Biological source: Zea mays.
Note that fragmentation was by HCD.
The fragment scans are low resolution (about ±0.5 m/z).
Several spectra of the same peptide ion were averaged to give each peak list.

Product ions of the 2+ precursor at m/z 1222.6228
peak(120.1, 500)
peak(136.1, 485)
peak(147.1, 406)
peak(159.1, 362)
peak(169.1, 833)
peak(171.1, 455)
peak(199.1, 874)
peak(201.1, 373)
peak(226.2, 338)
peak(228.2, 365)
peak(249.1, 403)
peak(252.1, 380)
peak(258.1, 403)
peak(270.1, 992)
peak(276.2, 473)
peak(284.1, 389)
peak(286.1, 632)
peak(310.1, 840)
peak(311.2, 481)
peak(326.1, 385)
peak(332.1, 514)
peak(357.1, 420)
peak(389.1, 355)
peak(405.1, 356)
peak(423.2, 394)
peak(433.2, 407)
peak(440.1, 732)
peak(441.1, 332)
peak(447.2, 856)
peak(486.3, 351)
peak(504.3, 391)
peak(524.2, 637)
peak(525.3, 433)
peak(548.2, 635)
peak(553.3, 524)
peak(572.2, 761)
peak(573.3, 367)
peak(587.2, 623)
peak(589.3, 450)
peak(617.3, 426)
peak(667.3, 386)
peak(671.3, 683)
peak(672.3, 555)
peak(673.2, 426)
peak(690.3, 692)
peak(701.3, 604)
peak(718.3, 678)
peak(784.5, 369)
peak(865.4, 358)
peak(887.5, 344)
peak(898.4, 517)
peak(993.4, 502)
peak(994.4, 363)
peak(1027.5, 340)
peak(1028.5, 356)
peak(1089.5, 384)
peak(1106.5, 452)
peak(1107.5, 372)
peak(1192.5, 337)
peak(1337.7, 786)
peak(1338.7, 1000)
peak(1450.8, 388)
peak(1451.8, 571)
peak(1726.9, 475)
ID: TPAYDGLFQ[+0.9840]INPVENIFTLYK
Probability: 65%
Could also be: TPAYDGLFQIN[+0.9840]PVENIFTLYK (confidence 30%)
Too few site-determining ions to place the modification firmly.
What each peak is (first sequence):
147.1 → y(1)
310.1 → y(2)
423.2 → y(3)
524.2 → y(4)
671.3 → y(5)
784.5 → y(6)
898.4 → y(7)
1027.5 → y(8)
1337.7 → y(11)
1450.8 → y(12)
1726.9 → y(14)
199.1 → b(2)
270.1 → b(3)
433.2 → b(4)
548.2 → b(5)
718.3 → b(7)
865.4 → b(8)
587.2 → b(6)-H2O
171.1 → a(2)
405.1 → a(4) or y(3)-H2O
120.1 → imm(F)
136.1 → imm(Y)